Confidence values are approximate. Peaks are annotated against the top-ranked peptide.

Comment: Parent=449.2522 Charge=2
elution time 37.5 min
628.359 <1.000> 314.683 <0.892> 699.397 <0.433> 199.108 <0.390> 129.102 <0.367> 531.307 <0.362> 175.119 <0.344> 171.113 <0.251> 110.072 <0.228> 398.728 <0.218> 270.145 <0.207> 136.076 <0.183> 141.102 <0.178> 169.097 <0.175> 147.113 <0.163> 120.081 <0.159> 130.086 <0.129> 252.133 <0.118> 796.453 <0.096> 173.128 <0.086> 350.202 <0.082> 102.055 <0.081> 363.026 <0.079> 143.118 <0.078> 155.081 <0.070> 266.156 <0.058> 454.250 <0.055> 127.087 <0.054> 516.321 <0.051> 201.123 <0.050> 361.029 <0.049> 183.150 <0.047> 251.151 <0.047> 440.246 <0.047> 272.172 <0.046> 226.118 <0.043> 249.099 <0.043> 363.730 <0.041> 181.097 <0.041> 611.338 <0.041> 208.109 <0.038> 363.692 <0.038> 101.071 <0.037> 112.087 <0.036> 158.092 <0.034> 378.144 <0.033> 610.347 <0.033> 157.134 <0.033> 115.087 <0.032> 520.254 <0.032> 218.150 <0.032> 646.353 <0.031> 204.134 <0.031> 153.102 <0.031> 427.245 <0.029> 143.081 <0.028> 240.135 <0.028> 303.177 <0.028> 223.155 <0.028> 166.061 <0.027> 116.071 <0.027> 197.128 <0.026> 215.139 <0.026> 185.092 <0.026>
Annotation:
mz,ion
175.119,y1
531.307,y4
266.156,y4++
628.359,y5
314.683,y5++
699.397,y6
350.202,y6++
796.453,y7
398.728,y7++
199.108,b2
270.145,b3
158.092,y1-NH3
611.338,y5-NH3
181.097,b2-H2O
252.133,b3-H2O
171.113,a2
440.246,p-H2O++
141.102,int(PA-CO)
169.097,int(PA)
454.250,int(PPMK)
112.087,imm. R-NH3
Hits:
  TPAPPMKR | 0.99
Formula: C39H68N12O10S; Explained intensity: 65%; Cleavages seen: 5 of 7; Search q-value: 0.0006; Protein: NADH dehydrogenase [ubiquinone] 1 alpha subcomplex subunit 7 (Ndufa7, Q9Z1P6); Measured neutral mass: 896.490 Da; Stretches of unproven order: P5-K7

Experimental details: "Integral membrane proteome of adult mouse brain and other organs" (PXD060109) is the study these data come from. The sample under study is from Mus musculus. Sample details: genotype: wild type; material: skeletal muscle; extract: integral membrane fraction (carbonate-extracted); time: adult. The protease used was trypsin.